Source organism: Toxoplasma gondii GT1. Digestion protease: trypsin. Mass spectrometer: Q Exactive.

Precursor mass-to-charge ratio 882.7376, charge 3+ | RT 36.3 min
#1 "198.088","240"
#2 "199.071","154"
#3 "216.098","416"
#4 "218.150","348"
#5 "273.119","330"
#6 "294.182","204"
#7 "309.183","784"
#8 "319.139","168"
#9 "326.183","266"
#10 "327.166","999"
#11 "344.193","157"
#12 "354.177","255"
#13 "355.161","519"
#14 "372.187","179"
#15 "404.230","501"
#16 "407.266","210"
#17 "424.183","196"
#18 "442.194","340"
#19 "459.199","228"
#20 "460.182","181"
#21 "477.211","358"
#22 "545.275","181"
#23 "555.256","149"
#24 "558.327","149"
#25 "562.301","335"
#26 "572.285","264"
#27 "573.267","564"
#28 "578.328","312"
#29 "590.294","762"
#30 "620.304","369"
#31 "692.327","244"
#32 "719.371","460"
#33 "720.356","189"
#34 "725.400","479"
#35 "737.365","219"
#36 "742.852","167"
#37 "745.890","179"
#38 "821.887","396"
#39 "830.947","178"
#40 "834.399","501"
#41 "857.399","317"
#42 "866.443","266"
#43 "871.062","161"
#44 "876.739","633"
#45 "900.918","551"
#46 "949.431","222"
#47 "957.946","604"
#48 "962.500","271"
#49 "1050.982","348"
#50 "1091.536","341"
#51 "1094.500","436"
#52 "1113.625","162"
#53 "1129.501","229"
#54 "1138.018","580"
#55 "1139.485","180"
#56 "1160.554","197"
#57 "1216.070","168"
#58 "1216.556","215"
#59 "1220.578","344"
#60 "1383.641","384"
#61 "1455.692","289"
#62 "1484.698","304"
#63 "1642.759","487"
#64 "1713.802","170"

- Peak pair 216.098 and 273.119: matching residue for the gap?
  That is a gap of 57.021, so it matches glycine (G) (residue mass 57.021).

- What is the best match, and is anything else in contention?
  QSGVSSWNSAGTTYEEKDVSEWAK (99%)

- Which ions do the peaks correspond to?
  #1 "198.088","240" [b2-H2O]
#2 "199.071","154" [b2-NH3]
#3 "216.098","416" [b2]
#4 "218.150","348" [y2]
#5 "273.119","330" [b3]
#6 "294.182","204" [?]
#7 "309.183","784" [?]
#8 "319.139","168" [?]
#9 "326.183","266" [?]
#10 "327.166","999" [?]
#11 "344.193","157" [a4]
#12 "354.177","255" [b4-H2O]
#13 "355.161","519" [b4-NH3]
#14 "372.187","179" [b4]
#15 "404.230","501" [y3]
#16 "407.266","210" [?]
#17 "424.183","196" [?]
#18 "442.194","340" [b5-NH3]
#19 "459.199","228" [internal WNSA]
#20 "460.182","181" [?]
#21 "477.211","358" [?]
#22 "545.275","181" [?]
#23 "555.256","149" [?]
#24 "558.327","149" [?]
#25 "562.301","335" [?]
#26 "572.285","264" [?]
#27 "573.267","564" [?]
#28 "578.328","312" [?]
#29 "590.294","762" [?]
#30 "620.304","369" [y5]
#31 "692.327","244" [y11++]
#32 "719.371","460" [y6]
#33 "720.356","189" [?]
#34 "725.400","479" [?]
#35 "737.365","219" [?]
#36 "742.852","167" [y12++]
#37 "745.890","179" [?]
#38 "821.887","396" [y14++]
#39 "830.947","178" [?]
#40 "834.399","501" [y7]
#41 "857.399","317" [y15++]
#42 "866.443","266" [?]
#43 "871.062","161" [?]
#44 "876.739","633" [precursor-H2O+++]
#45 "900.918","551" [y16++]
#46 "949.431","222" [y17-NH3++]
#47 "957.946","604" [y17++]
#48 "962.500","271" [y8]
#49 "1050.982","348" [y18++]
#50 "1091.536","341" [y9]
#51 "1094.500","436" [y19++]
#52 "1113.625","162" [?]
#53 "1129.501","229" [y20-NH3++]
#54 "1138.018","580" [y20++]
#55 "1139.485","180" [?]
#56 "1160.554","197" [?]
#57 "1216.070","168" [y22++]
#58 "1216.556","215" [?]
#59 "1220.578","344" [y10]
#60 "1383.641","384" [y11]
#61 "1455.692","289" [?]
#62 "1484.698","304" [y12]
#63 "1642.759","487" [y14]
#64 "1713.802","170" [y15]

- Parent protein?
  peptidylprolyl isomerase (TGGT1_314100, S7W2F0), residues 372 to 395.

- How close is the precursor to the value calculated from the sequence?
  That is an error of +1.1 ppm, since the calculated m/z is 882.7367.

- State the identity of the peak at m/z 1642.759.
  m/z 1642.759 represents y14, namely the last 14 residues (GTTYEEKDVSEWAK), charge 1+.

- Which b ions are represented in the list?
  b2, b3 and b4.